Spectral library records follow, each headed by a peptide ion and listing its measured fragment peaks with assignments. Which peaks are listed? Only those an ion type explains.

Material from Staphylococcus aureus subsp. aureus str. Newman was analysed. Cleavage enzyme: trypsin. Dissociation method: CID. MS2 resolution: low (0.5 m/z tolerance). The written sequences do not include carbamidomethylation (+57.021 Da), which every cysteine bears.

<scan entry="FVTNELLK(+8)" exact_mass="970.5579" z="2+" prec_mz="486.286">
<moz>725.48 477.29 219.11 247.13 624.47 817.47 824.51</moz>
<rel_int>100 74 23 15 4 3 3</rel_int>
<ion>"y6" "p-H2O 2+" "a2" "b2" "y5" "b7" "y7"</ion>
</scan>
P(correct): 0.99

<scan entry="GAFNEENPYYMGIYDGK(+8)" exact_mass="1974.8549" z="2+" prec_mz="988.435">
<moz>1214.69 791.43 1215.70 1328.80 490.40 660.56 954.50 924.52 1316.59 1457.84 1185.68 1329.74 792.59 745.46 1458.88 955.66 1486.78 1487.74 1469.73 1168.58 1117.71 1186.82 1022.69 744.52 631.40</moz>
<rel_int>100 54 49 37 33 30 27 23 18 18 17 17 16 16 15 15 13 12 11 10 10 9 9 8 8</rel_int>
<ion>"y10" "y7" "y10 13C" "y11" "y4" "y6" "y8" "y15 2+" "b11" "y12" "b10" "y11 13C" "y7 13C" "b7-NH3" "y12 13C" "y8 13C" "b13" "b13 13C" "b13-NH3" "b10-NH3" "y9" "b10 13C" "b9" "b7-H2O" "b6-NH3"</ion>
</scan>
P(correct): 0.99

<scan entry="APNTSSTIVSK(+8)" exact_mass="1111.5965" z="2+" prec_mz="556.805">
<moz>547.95 521.36 729.54 944.67 512.47 463.98 830.63 642.52 384.23 871.59 341.29 242.17 454.56 356.31 471.38 453.29 853.50 812.66 366.32 945.66 772.56 730.64</moz>
<rel_int>100 96 35 29 28 22 19 16 7 7 6 5 5 3 3 3 3 3 3 2 2 1</rel_int>
<ion>"p-H2O 2+" "y10 2+" "y7" "y9" "y10-H2O 2+" "y9-H2O 2+" "y8" "y6" "b4" "b9" "y3" "y2" "y4" "a4" "b5" "b5-H2O" "b9-H2O" "y8-H2O" "b4-H2O" "y9 13C" "b8" "y7 13C"</ion>
</scan>
P(correct): 0.99

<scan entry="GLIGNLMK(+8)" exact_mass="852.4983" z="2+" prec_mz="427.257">
<moz>683.54 570.44 342.38 684.51 418.68 571.40 682.48 143.08 399.36 286.21 551.37 699.50 513.41 155.19 341.33 400.44 568.35</moz>
<rel_int>100 65 46 28 22 15 13 12 10 8 6 6 4 4 4 2 2</rel_int>
<ion>"y6" "y5" "y6 2+" "y6 13C" "p-H2O 2+" "y5 13C" "b7-NH3" "a2" "y3" "y2" "b6-NH3" "b7" "y4" "y1" "b4" "y3 13C" "b6"</ion>
</scan>
P(correct): 0.99